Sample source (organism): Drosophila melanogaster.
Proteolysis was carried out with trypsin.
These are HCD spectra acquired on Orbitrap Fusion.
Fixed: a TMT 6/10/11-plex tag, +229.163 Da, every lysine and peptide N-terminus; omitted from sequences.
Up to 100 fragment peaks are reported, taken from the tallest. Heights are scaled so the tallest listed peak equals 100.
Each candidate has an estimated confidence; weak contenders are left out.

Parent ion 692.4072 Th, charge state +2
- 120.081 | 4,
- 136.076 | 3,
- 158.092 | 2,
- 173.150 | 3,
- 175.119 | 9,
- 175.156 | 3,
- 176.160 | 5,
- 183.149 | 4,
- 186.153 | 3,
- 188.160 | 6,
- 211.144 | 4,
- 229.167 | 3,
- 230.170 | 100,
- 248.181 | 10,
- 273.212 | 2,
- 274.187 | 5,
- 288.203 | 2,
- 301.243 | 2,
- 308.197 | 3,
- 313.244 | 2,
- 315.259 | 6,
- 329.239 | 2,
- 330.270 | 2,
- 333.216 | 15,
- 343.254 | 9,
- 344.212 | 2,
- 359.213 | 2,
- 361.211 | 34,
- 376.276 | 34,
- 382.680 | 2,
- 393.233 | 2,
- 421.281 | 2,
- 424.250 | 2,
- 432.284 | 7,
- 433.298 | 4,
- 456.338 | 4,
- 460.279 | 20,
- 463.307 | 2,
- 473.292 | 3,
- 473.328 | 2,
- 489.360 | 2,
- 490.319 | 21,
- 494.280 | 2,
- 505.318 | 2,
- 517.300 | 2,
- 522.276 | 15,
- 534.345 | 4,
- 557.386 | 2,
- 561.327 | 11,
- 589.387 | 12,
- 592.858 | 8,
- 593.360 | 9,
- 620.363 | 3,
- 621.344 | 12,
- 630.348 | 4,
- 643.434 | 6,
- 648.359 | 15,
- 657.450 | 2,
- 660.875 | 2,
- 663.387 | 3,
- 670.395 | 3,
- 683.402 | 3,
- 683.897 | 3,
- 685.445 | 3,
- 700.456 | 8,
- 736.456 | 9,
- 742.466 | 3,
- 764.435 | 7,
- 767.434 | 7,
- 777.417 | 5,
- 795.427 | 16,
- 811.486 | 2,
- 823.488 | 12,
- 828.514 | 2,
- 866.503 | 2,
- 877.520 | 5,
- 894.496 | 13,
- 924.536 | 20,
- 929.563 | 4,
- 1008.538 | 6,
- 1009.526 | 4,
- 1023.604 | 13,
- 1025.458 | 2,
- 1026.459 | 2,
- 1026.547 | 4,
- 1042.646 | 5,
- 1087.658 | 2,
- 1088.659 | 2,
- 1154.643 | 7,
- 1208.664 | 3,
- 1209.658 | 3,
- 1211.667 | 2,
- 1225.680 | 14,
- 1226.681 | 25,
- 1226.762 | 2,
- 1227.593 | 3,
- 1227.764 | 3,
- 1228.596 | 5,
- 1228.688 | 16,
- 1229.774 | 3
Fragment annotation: 376.276 [y1], 490.319 [y2], 589.387 [y3], 736.456 [y4], 823.488 [y5], 924.536 [y6], 1023.604 [y7], 361.211 [b1], 460.279 [b2], 561.327 [b3], 648.359 [b4], 795.427 [b5], 894.496 [b6], 1008.538 [b7], 473.292 [y2-NH3], 630.348 [b4-H2O], 777.417 [b5-H2O], 333.216 [a1], 432.284 [a2], 620.363 [a4], 767.434 [a5], 866.503 [a6], 683.402 [prec-H2O^2+], 683.897 [prec-NH3^2+], 120.081 [imm(F)], 230.170 [cleaved tag]
Peptide call: MVTSFVNK (secure, 99%)
Modifications: only the fixed ones | Chemical formula: C57[13C]8H108N12[15N]2O16S | Theoretical neutral mass: 1382.7998 Da | Precursor mass error: +0.1 ppm | Explained intensity: 54% | Bonds covered: 7 of 7 | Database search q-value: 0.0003 | Residues the ladder does not order: none